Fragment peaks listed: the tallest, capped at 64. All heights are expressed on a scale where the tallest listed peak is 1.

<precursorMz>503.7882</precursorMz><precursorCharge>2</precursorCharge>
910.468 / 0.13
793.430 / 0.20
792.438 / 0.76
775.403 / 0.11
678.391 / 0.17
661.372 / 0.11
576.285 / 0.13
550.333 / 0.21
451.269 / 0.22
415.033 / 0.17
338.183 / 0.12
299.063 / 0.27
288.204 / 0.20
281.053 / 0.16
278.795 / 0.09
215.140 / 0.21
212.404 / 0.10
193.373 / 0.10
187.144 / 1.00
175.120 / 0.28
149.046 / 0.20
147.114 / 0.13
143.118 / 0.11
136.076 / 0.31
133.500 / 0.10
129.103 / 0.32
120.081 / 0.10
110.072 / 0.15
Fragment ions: y1 +R (175.120), y2 +Y (338.183), y3 +L (451.269), y4 +V (550.333), y5 +Q (678.391), y6 +N (792.438), b2 +TL (215.140), y5-NH3 (661.372), y6-NH3 (775.403), a2 (187.144), immonium Y (136.076)
Possible identities:
1. TLNQVLYR, confident
Modified residues: none; Elemental formula: C45H75N13O13; Theoretical neutral mass: 1005.5607 Da; Share of listed intensity explained: 57%; Cleavages seen: 6 of 7; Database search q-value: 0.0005; Protein match: Z-DNA-binding protein 1 (Zbp1, Q9QY24); Position in protein: 44-51; Organism: Mus musculus; Neutral mass: 1005.562 Da

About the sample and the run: The sample originates from Mus musculus. The peptides come from proteins digested with trypsin. Instrument: Orbitrap Exploris 480 (fragmentation by HCD).